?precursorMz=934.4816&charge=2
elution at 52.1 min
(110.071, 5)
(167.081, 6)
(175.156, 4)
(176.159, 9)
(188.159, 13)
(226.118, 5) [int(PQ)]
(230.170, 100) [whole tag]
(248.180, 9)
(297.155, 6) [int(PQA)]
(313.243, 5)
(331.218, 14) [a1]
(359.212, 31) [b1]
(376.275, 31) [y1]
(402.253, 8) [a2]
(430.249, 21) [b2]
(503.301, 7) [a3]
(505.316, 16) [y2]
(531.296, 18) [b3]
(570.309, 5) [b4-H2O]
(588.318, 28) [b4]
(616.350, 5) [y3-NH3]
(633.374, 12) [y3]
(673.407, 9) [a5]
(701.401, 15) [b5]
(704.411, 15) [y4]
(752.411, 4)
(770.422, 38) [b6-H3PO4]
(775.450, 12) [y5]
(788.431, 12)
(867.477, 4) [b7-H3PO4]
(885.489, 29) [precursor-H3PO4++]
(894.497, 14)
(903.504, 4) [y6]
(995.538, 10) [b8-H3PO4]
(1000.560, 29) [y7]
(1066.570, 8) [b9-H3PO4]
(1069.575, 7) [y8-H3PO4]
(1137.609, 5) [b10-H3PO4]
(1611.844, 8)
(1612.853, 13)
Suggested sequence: [+229.1629]-EATGLS[+79.9663]PQAAQEK[+229.1629]
Certainty: 0.99
PTMs: a TMT 6/10/11-plex tag on the N-terminus, phosphorylation on S6 and a TMT 6/10/11-plex tag on K13; Chemical formula: C71[13C]8H133N18[15N]2O29P; Theoretical neutral mass: 1866.9494 Da; Mass error: -0.4 ppm; Intensity explained: 83%; Bonds covered: 12 of 12; Protein match: Zinc finger protein with KRAB and SCAN domains 1 (ZKSCAN1, P17029); Position in protein: 8-20; Measured neutral mass: 1866.949 Da; Order not fixed by the main ion series: none

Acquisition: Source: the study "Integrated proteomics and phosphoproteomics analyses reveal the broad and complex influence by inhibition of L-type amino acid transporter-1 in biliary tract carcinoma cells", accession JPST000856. Sample species: Homo sapiens. Conditions of this sample: strain: KKU-213; material: biliary tract cancer cells; extract: IMAC phosphopeptide enrichment. Proteolysis was carried out with trypsin. MS/MS acquired on Q Exactive.